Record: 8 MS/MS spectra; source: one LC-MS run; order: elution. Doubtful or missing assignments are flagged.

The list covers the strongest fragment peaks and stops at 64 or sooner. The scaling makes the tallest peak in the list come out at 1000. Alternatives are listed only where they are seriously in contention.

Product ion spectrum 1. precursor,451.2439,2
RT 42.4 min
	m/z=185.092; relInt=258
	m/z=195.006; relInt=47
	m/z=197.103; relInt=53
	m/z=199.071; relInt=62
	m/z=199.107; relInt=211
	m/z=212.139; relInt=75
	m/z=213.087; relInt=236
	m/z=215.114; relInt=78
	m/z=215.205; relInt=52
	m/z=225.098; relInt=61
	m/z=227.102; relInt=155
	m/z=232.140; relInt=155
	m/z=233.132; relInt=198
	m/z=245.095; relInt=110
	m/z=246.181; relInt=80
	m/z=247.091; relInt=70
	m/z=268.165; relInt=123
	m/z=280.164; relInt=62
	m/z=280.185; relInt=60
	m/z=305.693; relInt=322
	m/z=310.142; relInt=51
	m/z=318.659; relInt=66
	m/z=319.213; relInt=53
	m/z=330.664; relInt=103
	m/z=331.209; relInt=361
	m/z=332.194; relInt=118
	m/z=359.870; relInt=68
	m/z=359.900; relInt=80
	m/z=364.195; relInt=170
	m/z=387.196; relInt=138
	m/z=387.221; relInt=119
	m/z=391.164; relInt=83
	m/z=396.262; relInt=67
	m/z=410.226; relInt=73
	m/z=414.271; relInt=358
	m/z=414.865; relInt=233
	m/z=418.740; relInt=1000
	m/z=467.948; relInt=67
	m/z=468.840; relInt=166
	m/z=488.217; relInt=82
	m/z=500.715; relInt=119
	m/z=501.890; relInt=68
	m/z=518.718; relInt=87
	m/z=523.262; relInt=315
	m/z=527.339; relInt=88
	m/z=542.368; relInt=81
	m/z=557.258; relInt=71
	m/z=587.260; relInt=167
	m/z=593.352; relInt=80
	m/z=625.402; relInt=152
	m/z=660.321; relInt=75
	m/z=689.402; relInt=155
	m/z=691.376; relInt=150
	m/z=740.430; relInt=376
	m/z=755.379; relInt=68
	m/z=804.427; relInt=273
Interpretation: PDM[+15.9949]KPAVK, high
Modified residues: oxidation on M3; Mass error: -0.7 ppm; Cleavages seen: 6 of 7; Termini: one end was not made by the enzyme
Fragment annotation: a2 at 185.092; b2 at 213.087; y2 at 246.181; y4-H2O at 396.262; y4 at 414.271; b4 at 488.217; y5 at 542.368; y6-CH4SO at 625.402; y6 at 689.402; b7-CH4SO at 691.376; y7-CH4SO at 740.430; b7 at 755.379; y7 at 804.427

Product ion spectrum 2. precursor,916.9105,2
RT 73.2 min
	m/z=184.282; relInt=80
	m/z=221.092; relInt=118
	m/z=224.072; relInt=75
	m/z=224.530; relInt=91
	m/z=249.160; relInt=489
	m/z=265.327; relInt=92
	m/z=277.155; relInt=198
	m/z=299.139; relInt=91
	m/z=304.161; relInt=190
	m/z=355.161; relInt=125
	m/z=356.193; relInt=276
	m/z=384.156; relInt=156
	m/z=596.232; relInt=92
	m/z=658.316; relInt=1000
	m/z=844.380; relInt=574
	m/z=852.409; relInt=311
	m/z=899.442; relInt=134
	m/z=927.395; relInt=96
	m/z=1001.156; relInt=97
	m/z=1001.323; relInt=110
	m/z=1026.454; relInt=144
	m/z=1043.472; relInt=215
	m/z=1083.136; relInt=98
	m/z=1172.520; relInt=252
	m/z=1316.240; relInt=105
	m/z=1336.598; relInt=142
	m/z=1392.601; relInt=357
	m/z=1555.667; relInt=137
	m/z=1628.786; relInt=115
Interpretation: IYYGYEQAGEPQEER selected as M+1, high
Modified residues: none; Cleavages seen: 7 of 14
Fragment annotation: internal YG at 221.092; a2 at 249.160; b2 at 277.155; y2 at 304.161; internal EPQ at 355.161; internal YYG at 384.156; y5 at 658.316; y7 at 844.380; y9-NH3 at 1026.454; y9 at 1043.472; y10 at 1172.520; y12 at 1392.601; y13 at 1555.667

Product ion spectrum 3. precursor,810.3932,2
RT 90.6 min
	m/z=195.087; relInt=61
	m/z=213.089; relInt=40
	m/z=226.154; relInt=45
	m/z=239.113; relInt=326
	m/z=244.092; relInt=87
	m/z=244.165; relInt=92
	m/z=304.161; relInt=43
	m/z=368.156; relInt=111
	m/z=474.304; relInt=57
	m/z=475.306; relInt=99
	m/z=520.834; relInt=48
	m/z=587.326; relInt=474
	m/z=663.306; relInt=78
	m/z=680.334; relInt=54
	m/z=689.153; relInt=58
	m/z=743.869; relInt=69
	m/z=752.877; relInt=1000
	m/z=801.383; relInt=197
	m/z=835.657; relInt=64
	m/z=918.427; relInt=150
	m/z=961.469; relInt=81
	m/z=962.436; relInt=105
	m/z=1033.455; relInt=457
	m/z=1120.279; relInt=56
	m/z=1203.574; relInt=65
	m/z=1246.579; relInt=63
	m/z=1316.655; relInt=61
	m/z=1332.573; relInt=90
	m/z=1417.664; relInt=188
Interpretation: unknown

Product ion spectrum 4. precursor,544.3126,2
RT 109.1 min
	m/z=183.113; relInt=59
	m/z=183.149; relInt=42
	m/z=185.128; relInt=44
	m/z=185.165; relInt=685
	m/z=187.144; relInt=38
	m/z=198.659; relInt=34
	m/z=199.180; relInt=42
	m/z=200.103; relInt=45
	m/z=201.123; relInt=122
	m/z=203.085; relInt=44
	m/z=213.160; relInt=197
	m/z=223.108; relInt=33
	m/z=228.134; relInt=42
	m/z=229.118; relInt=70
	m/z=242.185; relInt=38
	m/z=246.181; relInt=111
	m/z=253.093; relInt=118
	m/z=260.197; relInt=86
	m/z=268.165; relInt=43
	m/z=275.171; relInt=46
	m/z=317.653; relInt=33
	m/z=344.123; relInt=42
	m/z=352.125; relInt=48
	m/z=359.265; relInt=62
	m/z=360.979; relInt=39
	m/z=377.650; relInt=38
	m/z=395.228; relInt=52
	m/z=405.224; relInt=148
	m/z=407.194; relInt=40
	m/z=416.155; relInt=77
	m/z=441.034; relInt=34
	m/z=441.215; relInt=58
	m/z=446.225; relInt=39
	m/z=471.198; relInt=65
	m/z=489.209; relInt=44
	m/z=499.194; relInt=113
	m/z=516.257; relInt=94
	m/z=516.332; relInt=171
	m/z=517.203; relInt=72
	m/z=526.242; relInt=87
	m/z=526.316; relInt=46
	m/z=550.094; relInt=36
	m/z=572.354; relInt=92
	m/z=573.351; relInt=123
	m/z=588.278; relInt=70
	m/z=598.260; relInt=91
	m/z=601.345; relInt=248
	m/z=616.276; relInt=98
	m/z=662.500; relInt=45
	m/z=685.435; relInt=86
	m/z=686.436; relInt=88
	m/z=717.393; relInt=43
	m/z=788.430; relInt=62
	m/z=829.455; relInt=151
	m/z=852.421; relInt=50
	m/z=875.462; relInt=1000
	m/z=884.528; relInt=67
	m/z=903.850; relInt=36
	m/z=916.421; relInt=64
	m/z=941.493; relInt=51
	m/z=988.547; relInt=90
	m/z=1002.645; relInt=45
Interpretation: VISAD[-18.0106]GGFVLK, fairly high
Modified residues: dehydration on D5; Mass error: +3.0 ppm; Cleavages seen: 6 of 10
Fragment annotation: a2 at 185.165; b2 at 213.160; y2-H2O at 242.185; y2 at 260.197; y3 at 359.265; y7 at 717.393; y8 at 788.430; y9 at 875.462; y10 at 988.547

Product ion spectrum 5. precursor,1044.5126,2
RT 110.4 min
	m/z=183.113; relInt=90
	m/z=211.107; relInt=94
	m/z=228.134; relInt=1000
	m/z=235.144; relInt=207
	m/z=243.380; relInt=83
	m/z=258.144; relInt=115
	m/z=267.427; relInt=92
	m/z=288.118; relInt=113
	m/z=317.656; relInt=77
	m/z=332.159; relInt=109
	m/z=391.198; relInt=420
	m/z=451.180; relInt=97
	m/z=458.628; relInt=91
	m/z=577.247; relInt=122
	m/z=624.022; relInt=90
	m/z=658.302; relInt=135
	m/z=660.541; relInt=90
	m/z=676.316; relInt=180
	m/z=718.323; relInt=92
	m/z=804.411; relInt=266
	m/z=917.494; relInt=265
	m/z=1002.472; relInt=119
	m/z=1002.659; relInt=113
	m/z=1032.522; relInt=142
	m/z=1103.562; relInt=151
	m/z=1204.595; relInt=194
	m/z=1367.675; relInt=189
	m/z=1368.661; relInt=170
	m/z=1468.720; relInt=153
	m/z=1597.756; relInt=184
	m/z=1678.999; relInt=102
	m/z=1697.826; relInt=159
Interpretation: LNYVETYTADIKVDDAEK selected as M+1, high
Modified residues: none; Cleavages seen: 11 of 17
Fragment annotation: b2-NH3 at 211.107; b2 at 228.134; y2-H2O at 258.144; internal TAD at 288.118; b3 at 391.198; internal YTAD at 451.180; y5 at 577.247; y6-H2O at 658.302; y6 at 676.316; y7 at 804.411; y8 at 917.494; y9 at 1032.522; y10 at 1103.562; y12 at 1367.675; y13 at 1468.720; y14 at 1597.756

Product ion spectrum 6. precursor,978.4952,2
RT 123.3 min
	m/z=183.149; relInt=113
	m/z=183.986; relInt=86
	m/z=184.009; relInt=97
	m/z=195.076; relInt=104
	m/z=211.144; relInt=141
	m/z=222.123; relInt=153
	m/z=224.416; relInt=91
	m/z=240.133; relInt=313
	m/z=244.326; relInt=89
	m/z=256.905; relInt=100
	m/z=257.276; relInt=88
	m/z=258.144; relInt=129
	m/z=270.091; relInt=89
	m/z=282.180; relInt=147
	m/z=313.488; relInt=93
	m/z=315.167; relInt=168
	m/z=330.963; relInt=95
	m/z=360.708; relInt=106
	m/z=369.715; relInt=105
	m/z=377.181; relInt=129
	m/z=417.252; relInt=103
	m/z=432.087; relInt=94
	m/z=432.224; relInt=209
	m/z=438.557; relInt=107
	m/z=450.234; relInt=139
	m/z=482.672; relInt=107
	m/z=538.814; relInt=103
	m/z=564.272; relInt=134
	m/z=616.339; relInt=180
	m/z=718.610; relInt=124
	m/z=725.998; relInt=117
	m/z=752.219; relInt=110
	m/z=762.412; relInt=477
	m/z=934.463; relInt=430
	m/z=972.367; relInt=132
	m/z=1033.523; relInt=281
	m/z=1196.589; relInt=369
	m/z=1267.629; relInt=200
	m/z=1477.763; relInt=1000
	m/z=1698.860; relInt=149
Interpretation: EKGYPLAYVGDVVGTGSSR selected as M+1, high
Modified residues: none; Cleavages seen: 9 of 18
Fragment annotation: internal PL-CO at 183.149; internal PL at 211.144; b2-H2O at 240.133; b2 at 258.144; internal PLA at 282.180; b3 at 315.167; y6 at 564.272; y8 at 762.412; y10 at 934.463; y11 at 1033.523; y12 at 1196.589; y13 at 1267.629; y15 at 1477.763

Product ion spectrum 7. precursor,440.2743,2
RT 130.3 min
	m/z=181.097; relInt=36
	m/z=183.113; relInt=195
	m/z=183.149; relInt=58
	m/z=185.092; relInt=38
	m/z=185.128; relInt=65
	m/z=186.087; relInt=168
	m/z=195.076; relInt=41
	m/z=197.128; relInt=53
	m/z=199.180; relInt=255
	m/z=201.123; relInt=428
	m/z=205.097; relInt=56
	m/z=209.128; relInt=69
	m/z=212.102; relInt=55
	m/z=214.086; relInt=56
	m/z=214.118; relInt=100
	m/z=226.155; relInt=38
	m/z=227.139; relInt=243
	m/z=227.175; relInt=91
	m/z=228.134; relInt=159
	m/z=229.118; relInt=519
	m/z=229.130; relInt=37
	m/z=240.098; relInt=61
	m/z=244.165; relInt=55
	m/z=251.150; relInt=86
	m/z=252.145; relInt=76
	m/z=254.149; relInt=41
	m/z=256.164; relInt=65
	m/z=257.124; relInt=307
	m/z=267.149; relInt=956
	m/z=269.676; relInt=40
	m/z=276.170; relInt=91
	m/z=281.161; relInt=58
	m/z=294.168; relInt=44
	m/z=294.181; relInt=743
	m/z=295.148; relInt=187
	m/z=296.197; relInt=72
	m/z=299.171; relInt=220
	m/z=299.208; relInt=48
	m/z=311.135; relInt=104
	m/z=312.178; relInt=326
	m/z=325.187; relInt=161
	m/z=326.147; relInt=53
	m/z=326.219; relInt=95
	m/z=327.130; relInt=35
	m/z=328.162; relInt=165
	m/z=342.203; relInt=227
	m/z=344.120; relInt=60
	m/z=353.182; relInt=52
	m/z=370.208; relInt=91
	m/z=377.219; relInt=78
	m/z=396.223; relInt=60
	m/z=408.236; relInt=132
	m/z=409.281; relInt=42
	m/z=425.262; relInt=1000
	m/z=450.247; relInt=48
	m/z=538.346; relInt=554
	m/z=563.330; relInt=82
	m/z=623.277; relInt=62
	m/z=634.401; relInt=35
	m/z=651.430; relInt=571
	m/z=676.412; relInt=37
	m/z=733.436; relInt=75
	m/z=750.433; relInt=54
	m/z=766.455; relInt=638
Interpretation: LDLILHR, high
Modified residues: none; Mass error: +0.3 ppm; Cleavages seen: 5 of 6; Termini: one end was not made by the enzyme
Fragment annotation: internal LI-CO at 199.180; a2 at 201.123; internal LI at 227.175; b2 at 229.118; internal LH at 251.150; y4 2+ at 269.676; y2-H2O at 294.168; y2-NH3 at 295.148; y2 at 312.178; y5 2+ at 326.219; b3 at 342.203; y3-NH3 at 408.236; y3 at 425.262; y4 at 538.346; y5-NH3 at 634.401; y5 at 651.430; y6 at 766.455

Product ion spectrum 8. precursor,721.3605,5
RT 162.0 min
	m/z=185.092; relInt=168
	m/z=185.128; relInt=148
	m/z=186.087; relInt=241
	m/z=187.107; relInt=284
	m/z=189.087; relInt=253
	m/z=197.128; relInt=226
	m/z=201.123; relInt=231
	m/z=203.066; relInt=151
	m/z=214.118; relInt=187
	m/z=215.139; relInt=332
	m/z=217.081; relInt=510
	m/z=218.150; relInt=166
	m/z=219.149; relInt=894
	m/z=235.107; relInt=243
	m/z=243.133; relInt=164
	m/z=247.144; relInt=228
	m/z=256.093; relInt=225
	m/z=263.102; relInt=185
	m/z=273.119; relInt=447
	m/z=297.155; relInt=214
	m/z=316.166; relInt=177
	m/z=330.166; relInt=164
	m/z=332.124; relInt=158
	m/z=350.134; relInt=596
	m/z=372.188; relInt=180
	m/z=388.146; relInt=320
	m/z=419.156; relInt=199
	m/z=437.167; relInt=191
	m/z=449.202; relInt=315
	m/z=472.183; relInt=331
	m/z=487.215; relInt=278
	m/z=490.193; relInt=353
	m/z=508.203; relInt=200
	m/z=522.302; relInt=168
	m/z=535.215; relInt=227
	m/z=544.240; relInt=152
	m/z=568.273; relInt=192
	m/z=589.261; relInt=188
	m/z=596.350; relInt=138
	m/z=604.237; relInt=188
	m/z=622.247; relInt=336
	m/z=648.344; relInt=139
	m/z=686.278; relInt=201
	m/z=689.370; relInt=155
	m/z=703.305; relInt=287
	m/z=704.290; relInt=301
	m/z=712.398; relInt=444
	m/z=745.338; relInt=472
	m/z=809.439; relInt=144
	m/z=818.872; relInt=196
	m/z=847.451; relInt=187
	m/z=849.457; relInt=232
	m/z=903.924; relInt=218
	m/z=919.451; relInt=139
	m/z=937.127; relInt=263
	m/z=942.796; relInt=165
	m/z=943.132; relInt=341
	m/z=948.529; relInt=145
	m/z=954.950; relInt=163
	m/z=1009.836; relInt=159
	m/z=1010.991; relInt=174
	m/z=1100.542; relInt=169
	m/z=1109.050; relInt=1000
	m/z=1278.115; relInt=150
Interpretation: FVSELSLATVSN[+0.9840]HPVLTGIFPSHEAREDEYTR, low or FVSELSLATVSNHPVLTGIFPSHEAREDEYTR selected as M+1, very low
A deamidated peptide is hard to tell from a heavier isotope of the unmodified one.
Fragment annotation for the first candidate: a2 at 219.149; b2 at 247.144; b3-H2O at 316.166; internal SEL at 330.166; y4 at 568.273; y12 2+ at 745.338; y13 2+ at 818.872; b8 at 847.451; y15 2+ at 903.924; y24 3+ at 919.451; y25 3+ at 943.132; y27 3+ at 1009.836; y17 2+ at 1010.991; y19-NH3 2+ at 1100.542; y19 2+ at 1109.050

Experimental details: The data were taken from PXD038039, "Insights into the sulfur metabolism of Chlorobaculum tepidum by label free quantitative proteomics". The origin of the sample is Chlorobaculum tepidum TLS. Recorded for this sample: material: whole cell lysate; time: 20 hours post incubation. Proteins were digested with trypsin. Fragmentation method: HCD.